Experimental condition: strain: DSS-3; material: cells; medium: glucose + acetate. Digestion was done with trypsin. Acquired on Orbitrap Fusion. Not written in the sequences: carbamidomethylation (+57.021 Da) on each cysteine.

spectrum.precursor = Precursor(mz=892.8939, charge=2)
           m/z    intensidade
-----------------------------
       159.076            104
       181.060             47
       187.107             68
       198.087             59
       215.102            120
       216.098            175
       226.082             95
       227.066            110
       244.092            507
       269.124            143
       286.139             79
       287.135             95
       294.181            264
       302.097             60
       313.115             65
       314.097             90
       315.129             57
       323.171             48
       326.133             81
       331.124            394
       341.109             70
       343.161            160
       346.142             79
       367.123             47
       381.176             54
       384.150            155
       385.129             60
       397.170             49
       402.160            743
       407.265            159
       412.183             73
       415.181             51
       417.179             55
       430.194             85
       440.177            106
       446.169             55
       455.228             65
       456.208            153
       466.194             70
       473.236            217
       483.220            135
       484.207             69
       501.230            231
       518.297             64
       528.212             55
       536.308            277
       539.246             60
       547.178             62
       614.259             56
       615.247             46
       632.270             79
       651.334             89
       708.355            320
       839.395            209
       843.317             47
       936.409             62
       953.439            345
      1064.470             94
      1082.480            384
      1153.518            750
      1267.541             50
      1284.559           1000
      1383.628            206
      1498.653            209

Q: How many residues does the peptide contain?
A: Length: 16 residues.

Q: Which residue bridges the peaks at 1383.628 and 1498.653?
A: With a residue mass of 115.027, aspartate (D) matches the gap of 115.025.

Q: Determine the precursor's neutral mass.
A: (m/z − 1.00728) × 2 = 1783.773 Da.

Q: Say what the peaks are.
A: y11 1284.559, y10 1153.518, b4 402.160, int. QD 244.092, int. SQD 331.124, y9 1082.480, y8 953.439, y6 708.355, y4 536.308, y2 294.181, b5 501.230, a5 473.236, y7 839.395, y13 1498.653, y12 1383.628, int. SQ 216.098, int. QDV 343.161, y3 407.265, b4-18 384.150, b3-18 269.124, b5-18 483.220, int. DV 215.102, b2 159.076, b3 287.135, y9-18 1064.470, y5 651.334, int. SQDV 430.194, int. DVM 346.142, b6 632.270, b5-17 484.207, int. DV-28 187.107, int. SQD-18 313.115, y4-18 518.297, y8-17 936.409, int. GDE 302.097, int. SQ-18 198.087, int. AEN 315.129, b6-18 614.259, int. DVMA 417.179, int. MAEN 446.169, int. GDEL 415.181, y11-17 1267.541, b6-17 615.247

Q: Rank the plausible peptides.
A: ASQDVMAENMGDELFK
Est. probability: 99%

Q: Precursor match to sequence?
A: Theory gives m/z 892.8951; the error is then -1.4 ppm.

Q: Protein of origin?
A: Bacterial extracellular solute-binding protein, family 7 (SPO2573, Q5LQB9, Ruegeria pomeroyi), residues 313 to 328.

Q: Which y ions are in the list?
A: y2, y3, y4, y5, y6, y7, y8, y9, y10, y11, y12 and y13.

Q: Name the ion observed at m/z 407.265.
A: You are looking at y3 at m/z 407.265, which corresponds to the last 3 residues (LFK), charge 1+.